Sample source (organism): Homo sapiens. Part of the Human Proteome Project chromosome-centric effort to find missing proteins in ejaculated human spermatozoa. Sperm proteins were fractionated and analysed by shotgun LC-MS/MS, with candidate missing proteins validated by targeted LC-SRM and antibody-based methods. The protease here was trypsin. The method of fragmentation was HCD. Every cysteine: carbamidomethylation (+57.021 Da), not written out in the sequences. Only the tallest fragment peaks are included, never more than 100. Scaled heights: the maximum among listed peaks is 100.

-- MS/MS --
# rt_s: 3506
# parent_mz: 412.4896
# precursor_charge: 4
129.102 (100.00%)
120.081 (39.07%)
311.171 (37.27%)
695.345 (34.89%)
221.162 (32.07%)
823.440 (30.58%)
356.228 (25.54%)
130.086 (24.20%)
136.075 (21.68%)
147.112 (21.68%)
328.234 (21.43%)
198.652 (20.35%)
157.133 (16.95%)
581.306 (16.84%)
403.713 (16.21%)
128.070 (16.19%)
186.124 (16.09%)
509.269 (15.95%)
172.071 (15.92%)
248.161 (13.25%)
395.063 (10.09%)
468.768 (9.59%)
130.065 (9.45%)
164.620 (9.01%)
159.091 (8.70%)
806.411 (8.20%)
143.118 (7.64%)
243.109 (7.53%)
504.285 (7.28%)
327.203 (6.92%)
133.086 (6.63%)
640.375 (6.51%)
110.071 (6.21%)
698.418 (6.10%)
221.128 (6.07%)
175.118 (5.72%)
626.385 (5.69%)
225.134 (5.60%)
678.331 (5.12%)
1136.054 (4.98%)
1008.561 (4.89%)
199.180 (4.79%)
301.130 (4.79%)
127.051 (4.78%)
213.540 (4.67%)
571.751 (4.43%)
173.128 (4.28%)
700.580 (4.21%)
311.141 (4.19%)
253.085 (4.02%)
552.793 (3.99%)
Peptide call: GKGILGNAIKWNFTK [99%]
Modifications: none
Molecular formula: C77H123N21O19
Precursor mass error: -0.7 ppm
Protein match: Phospholipid hydroperoxide glutathione peroxidase GPX4 (GPX4, P36969)
Annotated peaks: 147.112 = y1, 248.161 = y2, 509.269 = y4, 695.345 = y5, 823.440 = y6, 468.768 = y7²⁺, 504.285 = y8²⁺, 186.124 = b2, 356.228 = b4, 640.375 = b7, 129.102 = y1-H2O, 130.086 = y1-NH3, 678.331 = y5-NH3, 806.411 = y6-NH3, 403.713 = y6-NH3²⁺, 552.793 = y9-NH3²⁺, 581.306 = y10-NH3²⁺, 225.134 = b3-H2O, 328.234 = a4, 172.071 = internal-GN, 243.109 = internal-GNA, 301.130 = internal-WN, 120.081 = Imm-F, 159.091 = Imm-W